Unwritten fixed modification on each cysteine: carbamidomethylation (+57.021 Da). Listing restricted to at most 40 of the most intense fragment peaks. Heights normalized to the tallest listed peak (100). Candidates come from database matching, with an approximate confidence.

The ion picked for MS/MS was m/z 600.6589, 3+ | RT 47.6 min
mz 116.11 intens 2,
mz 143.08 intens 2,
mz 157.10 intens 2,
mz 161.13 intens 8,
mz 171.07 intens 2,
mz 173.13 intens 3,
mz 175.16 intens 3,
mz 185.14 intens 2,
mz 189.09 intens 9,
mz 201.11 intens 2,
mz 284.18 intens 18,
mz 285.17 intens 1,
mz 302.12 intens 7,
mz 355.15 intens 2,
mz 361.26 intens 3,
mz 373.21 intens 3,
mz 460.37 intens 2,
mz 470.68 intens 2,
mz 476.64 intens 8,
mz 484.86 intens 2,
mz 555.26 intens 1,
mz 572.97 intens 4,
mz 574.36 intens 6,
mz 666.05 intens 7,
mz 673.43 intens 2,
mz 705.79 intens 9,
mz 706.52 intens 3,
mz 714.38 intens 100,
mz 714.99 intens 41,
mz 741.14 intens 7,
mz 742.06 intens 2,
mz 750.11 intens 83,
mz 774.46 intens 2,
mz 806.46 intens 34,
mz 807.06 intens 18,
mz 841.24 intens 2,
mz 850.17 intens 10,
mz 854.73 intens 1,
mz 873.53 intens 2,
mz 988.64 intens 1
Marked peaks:
* 175.16 = y1 +R
* 361.26 = y3 +SV
* 574.36 = y5 +NV
* 673.43 = y6 +V
* 774.46 = y7 +T
* 873.53 = y8 +V
* 988.64 = y9 +D
* 572.97 = y10^2 +R
* 666.05 = y12^2 +GE
* 714.38 = y13^2 +P
* 476.64 = y13^3
* 750.11 = y14^2 +A
* 806.46 = y15^2 +I
* 850.17 = y16^2 +S
* 189.09 = b2 +TS
* 302.12 = b3 +I
* 373.21 = b4 +A
* 741.14 = y14-H2O^2
* 284.18 = b3-H2O
* 161.13 = a2
* 705.79 = y13-NH3^2 or y13-H2O^2
Call: TSIAPGERDVTVNVSVR [99%]
Error: +0.6 ppm | Intensity explained: 78% | Order not fixed by the main ion series: G6-E7, N13-V14, S15-V16

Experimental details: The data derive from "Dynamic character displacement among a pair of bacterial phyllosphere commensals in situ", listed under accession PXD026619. Species listed for the study: Rhizobium sp. Leaf68 and Sphingomonas sp. Leaf257. Enzyme: trypsin. For these measurements the instrument was Orbitrap Fusion and fragmentation was done by HCD. Expect fragment mass errors of up to 0.5 m/z.